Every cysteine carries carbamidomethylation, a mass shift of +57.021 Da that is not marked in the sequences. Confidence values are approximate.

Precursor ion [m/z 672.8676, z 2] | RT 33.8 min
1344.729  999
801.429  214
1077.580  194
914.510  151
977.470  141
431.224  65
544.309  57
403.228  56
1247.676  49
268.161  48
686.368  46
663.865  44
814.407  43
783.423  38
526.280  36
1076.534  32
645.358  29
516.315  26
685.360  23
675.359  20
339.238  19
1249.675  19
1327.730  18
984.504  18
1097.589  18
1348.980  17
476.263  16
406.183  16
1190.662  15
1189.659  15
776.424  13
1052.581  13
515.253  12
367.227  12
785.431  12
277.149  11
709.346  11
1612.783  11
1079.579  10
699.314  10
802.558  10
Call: PGLYLEPVDLTK
Probability correct: 0.98
Alternative assignments: none
Modifications: none
Molecular formula: C63H101N13O19
Theoretical neutral mass: 1343.7337 Da
Error: -9.7 ppm
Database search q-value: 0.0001
From protein: Pyruvate carboxylase (PDIGIT_LOCUS14674, A0A9W4UVI6)
Species: Periconia digitata
Peaks accounted for: 1344.73 precursor; 801.43 y7; 1077.58 y9; 914.51 y8; 431.22 b4; 544.31 b5; 403.23 a4; 1247.68 y11; 268.16 b3; 663.87 precursor-18^2; 783.42 y7-18; 526.28 PVDLT internal; 516.32 a5; 984.50 b9; 1097.59 b10; 476.26 y4; 1190.66 y10; 1079.58 b10-18

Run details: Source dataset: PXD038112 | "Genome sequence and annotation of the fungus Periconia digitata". The sample analysed here came from Periconia digitata. Sample conditions: strain: Y3 (CNCM I-4278); material: mycelium. Proteolytic enzyme: trypsin. Mass spectrometer: timsTOF Pro.